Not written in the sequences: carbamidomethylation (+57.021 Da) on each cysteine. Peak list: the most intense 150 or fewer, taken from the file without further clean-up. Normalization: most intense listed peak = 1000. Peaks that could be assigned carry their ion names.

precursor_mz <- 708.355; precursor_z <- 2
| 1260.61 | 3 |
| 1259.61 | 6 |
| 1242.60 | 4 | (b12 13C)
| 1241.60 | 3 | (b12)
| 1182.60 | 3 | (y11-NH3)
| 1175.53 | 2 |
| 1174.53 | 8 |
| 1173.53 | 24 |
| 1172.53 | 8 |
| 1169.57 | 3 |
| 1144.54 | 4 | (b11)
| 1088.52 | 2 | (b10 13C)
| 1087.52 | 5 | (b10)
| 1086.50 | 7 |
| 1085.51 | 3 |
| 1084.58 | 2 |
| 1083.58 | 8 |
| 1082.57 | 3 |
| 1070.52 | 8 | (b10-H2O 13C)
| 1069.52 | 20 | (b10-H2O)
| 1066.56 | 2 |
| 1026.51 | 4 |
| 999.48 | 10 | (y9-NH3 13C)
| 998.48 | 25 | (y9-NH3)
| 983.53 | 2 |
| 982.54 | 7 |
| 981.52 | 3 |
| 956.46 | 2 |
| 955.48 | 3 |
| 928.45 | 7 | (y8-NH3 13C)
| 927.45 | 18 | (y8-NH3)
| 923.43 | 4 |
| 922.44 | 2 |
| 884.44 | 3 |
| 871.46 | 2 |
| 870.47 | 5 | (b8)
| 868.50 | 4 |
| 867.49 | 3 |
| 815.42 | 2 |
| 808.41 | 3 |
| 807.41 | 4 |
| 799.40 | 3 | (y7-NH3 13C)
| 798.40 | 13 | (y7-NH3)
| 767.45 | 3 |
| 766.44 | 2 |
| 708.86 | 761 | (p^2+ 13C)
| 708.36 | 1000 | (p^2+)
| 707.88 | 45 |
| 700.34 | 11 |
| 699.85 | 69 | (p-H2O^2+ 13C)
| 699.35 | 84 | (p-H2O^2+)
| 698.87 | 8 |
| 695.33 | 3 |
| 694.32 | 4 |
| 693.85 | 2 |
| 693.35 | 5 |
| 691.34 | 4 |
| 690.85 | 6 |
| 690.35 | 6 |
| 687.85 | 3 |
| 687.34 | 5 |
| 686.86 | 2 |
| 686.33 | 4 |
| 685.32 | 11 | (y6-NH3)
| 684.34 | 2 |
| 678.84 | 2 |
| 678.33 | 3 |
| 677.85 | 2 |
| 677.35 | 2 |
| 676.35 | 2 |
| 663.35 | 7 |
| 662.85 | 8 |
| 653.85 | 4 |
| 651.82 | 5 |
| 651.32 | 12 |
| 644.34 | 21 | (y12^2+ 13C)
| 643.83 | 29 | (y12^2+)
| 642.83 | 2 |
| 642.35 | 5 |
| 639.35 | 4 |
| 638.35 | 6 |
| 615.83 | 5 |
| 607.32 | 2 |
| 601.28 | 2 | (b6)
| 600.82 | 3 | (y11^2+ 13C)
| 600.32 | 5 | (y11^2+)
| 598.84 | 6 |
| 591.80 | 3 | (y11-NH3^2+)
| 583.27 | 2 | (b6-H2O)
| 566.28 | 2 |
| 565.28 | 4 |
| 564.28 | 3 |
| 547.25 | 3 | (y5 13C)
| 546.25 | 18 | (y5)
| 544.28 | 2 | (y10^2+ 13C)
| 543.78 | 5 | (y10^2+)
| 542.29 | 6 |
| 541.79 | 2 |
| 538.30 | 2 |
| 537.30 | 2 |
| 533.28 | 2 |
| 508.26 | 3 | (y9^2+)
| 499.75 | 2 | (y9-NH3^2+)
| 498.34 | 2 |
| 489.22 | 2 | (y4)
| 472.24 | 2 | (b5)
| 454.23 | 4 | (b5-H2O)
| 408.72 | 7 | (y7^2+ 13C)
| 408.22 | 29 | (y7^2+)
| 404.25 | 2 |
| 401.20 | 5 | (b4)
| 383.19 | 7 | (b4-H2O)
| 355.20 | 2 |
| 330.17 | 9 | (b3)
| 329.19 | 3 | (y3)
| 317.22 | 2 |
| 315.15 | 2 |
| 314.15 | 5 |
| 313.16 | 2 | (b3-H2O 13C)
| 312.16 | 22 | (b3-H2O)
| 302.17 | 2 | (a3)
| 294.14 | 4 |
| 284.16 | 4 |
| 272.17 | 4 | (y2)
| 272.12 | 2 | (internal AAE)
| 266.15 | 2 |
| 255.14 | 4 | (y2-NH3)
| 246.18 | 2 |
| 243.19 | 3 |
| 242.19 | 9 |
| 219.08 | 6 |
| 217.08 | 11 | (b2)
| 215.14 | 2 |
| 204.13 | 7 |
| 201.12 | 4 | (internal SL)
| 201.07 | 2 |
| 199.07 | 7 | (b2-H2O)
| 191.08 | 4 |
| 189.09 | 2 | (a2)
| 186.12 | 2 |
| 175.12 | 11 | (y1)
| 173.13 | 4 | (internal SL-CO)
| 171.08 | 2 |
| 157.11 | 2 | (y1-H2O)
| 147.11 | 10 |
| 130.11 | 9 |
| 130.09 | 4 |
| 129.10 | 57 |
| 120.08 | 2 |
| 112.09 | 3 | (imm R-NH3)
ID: ESLAAELRGCGPR
Confidence: 0.99
Modified residues: only the fixed ones
Elemental formula: C57H98N20O20S
Theoretical neutral mass: 1414.6987 Da
Share of listed intensity explained: 82%
Bonds covered: 11 of 12

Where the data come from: Recorded for this sample: run type: standard. Acquired with HCD fragmentation. These are synthetic peptides, not a digest.